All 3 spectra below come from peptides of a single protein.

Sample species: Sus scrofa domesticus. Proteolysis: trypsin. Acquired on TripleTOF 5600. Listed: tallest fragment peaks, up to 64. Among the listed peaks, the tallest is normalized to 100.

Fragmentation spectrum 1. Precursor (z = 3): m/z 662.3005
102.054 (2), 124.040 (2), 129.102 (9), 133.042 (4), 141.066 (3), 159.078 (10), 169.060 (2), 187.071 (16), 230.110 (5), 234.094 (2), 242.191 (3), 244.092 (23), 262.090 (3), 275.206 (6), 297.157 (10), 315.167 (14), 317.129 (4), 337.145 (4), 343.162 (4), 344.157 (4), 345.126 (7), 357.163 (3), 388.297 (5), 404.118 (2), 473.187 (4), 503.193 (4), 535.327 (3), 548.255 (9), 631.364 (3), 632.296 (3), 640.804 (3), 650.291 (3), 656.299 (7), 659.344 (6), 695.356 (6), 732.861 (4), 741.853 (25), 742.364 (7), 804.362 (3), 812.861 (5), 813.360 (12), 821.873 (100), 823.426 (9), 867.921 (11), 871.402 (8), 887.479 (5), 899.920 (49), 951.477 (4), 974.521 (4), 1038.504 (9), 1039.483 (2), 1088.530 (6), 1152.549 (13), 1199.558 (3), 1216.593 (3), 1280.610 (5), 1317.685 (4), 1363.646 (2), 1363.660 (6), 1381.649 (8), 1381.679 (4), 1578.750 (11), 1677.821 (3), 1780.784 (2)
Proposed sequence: GEGVC[+57.0215]TTQNSQQC[+57.0215]M[+15.9949]LKK, 0.99
Matched peaks: y2 at 275.21, y3 at 388.30, y4 at 535.33, y5 at 695.36, y6 at 823.43, y7 at 951.48, y8 at 1038.50, y9 at 1152.55, y10 at 1280.61, y10(2+) at 640.80, y11 at 1381.65, y12(2+) at 741.85, y13(2+) at 821.87, y14(2+) at 871.40, y15(2+) at 899.92, b2 at 187.07, b3 at 244.09, b4 at 343.16, b5 at 503.19, y1-H2O at 129.10, y7-CH4SO at 887.48, y10-NH3(2+) at 632.30, y11-H2O at 1363.65, y12-H2O(2+) at 732.86, y13-H2O(2+) at 812.86, y13-NH3(2+) at 813.36, y15-H2O at 1780.78, y15-CH4SO(2+) at 867.92, b2-H2O at 169.06, a2 at 159.08, a4 at 315.17, p-H2O(3+) at 656.30, int GVC[+57.0215] at 317.13, int TQN at 344.16, immonium E at 102.05, immonium C(cam) at 133.04

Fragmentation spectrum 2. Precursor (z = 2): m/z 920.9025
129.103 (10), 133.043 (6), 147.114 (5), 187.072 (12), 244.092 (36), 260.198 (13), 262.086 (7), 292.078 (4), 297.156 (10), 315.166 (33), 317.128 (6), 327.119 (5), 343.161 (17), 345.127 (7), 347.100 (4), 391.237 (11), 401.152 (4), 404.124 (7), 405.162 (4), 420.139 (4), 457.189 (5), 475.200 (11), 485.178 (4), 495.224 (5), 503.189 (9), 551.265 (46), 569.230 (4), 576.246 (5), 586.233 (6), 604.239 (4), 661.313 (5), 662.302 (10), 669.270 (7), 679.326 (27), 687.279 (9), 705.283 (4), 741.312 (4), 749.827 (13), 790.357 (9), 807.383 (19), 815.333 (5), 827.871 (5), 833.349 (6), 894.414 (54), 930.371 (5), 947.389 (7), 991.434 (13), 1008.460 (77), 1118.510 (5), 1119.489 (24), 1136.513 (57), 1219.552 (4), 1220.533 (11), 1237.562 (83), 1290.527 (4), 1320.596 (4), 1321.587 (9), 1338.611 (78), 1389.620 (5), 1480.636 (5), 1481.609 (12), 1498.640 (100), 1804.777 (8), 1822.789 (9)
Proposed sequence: GEGVC[+57.0215]TTQNSQQC[+57.0215]MLK, 0.99
Matched peaks: y1 at 147.11, y2 at 260.20, y3 at 391.24, y4 at 551.27, y5 at 679.33, y6 at 807.38, y7 at 894.41, y8 at 1008.46, y9 at 1136.51, y10 at 1237.56, y11 at 1338.61, y12 at 1498.64, y12(2+) at 749.83, y14(2+) at 827.87, b2 at 187.07, b3 at 244.09, b4 at 343.16, b5 at 503.19, b6 at 604.24, b7 at 705.28, b8 at 833.35, b9 at 947.39, b12 at 1290.53, y1-H2O at 129.10, y5-NH3 at 662.30, y6-NH3 at 790.36, y8-NH3 at 991.43, y9-H2O at 1118.51, y9-NH3 at 1119.49, y10-H2O at 1219.55, y10-NH3 at 1220.53, y11-H2O at 1320.60, y11-NH3 at 1321.59, y12-H2O at 1480.64, y12-NH3 at 1481.61, y12-NH3(2+) at 741.31, b5-H2O at 485.18, b6-H2O at 586.23, b7-H2O at 687.28, b8-H2O at 815.33, b9-NH3 at 930.37, a4 at 315.17, a5 at 475.20, a6 at 576.25, int C[+57.0215]T at 262.09, int C[+57.0215]M at 292.08, int GVC[+57.0215] at 317.13, int C[+57.0215]ML at 405.16, int QC[+57.0215]M at 420.14, immonium C(cam) at 133.04

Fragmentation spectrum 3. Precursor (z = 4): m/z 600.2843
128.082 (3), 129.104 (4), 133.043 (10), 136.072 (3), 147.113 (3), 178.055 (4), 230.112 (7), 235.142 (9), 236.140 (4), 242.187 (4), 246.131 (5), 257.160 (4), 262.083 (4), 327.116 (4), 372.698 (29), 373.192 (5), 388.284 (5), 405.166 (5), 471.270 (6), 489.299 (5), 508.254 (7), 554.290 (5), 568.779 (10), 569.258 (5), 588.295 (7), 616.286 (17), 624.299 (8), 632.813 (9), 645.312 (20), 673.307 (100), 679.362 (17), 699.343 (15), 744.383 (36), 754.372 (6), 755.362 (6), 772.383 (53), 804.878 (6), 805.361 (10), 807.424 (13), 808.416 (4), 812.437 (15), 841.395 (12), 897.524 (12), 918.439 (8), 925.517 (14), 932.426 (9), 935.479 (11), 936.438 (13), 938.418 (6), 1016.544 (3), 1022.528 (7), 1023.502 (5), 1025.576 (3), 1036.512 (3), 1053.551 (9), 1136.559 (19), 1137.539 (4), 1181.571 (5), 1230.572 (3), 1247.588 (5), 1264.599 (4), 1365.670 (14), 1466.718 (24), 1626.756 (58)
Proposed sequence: C[+57.0215]LRGEGVC[+57.0215]TTQNSQQC[+57.0215]MLKK, 0.99
Matched peaks: y1 at 147.11, y5 at 679.36, y6 at 807.42, y7 at 935.48, y8 at 1022.53, y9 at 1136.56, y9(2+) at 568.78, y10 at 1264.60, y10(2+) at 632.81, y11 at 1365.67, y12 at 1466.72, y13 at 1626.76, b5 at 616.29, b6 at 673.31, b7 at 772.38, b8 at 932.43, y1-H2O at 129.10, y7-NH3 at 918.44, y10-NH3 at 1247.59, y10-NH3(2+) at 624.30, y13-H2O(2+) at 804.88, y13-NH3(2+) at 805.36, b7-H2O at 754.37, b7-NH3 at 755.36, a1 at 133.04, a2 at 246.13, a5 at 588.30, a6 at 645.31, a7 at 744.38, int TQ at 230.11, int LK at 242.19, int C[+57.0215]ML at 405.17

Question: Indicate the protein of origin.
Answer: Acrosomal vesicle protein 1 (ACRV1, D3K5J6).

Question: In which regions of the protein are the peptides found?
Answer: CLRGEGVCTTQNSQQCMLKK (209-228), GEGVCTTQNSQQCMLK (212-227), GEGVCTTQNSQQCMLKK (212-228).

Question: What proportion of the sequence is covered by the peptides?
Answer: The covered part amounts to 20 of 272 residues (7%).